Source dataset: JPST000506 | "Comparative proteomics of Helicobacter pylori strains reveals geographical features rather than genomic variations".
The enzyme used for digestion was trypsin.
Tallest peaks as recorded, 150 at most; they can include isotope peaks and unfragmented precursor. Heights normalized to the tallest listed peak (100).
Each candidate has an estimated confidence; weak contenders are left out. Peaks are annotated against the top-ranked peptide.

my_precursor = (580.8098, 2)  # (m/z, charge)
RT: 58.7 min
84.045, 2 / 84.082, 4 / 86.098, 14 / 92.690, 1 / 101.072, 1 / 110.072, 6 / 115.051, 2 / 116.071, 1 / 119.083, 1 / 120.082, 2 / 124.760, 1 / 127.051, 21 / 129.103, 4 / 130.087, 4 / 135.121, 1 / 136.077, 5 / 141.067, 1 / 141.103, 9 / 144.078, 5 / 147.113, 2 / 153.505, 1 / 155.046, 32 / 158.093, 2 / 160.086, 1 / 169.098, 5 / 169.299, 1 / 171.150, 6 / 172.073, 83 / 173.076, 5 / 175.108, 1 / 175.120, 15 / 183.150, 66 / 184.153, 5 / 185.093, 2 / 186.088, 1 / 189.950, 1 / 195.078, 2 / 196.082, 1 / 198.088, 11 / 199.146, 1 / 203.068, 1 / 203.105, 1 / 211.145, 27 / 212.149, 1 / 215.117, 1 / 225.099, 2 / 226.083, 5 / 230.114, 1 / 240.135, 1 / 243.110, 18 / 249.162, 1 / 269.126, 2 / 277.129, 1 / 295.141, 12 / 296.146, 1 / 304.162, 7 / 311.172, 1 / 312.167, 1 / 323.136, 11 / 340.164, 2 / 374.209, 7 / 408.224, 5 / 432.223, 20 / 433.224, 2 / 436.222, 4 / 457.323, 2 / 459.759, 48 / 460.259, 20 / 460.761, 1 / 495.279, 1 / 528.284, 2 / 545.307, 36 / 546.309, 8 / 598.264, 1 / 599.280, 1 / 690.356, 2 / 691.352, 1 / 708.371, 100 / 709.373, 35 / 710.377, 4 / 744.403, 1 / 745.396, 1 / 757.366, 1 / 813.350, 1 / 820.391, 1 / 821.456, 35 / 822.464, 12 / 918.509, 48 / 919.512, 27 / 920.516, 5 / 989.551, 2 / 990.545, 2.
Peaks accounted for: {"84.045": "imm E-H2O", "86.098": "imm L/I", "101.072": "imm Q", "136.077": "imm Y", "141.103": "AP-CO internal", "144.078": "a2", "155.046": "b2-NH3", "158.093": "y1-NH3", "169.098": "AP internal", "172.073": "b2", "173.076": "b2+i", "175.120": "y1", "183.150": "PI-CO internal", "184.153": "PI-CO internal+i", "186.088": "NA internal", "211.145": "PI internal", "212.149": "PI internal+i", "215.117": "a3", "225.099": "b3-H2O", "226.083": "b3-NH3", "243.110": "b3", "304.162": "y2", "312.167": "a4", "323.136": "b4-NH3", "340.164": "b4", "374.209": "PIY internal", "432.223": "y3", "433.224": "y3+i", "436.222": "b5-NH3", "459.759": "y7²⁺", "460.259": "y7²⁺+i", "460.761": "y7²⁺+2i", "495.279": "y8²⁺", "528.284": "y4-NH3", "545.307": "y4", "546.309": "y4+i", "599.280": "b6-NH3", "690.356": "y5-H2O", "708.371": "y5", "709.373": "y5+i", "710.377": "y5+2i", "821.456": "y6", "822.464": "y6+i", "918.509": "y7", "919.512": "y7+i", "920.516": "y7+2i", "989.551": "y8"}
Interpretation: GNAPIYLQER - high, 90%
Modifications: none; Molecular formula: C51H81N15O16; Theoretical neutral mass: 1159.5986 Da; Precursor error: +5.6 ppm; Matched intensity: 86%; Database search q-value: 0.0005; From protein: Plasminogen-binding protein PgbB (pgbB, O25534); Position in protein: 411-420; Observed mass: 1159.605 Da; Residues whose order the peaks leave open: G1-N2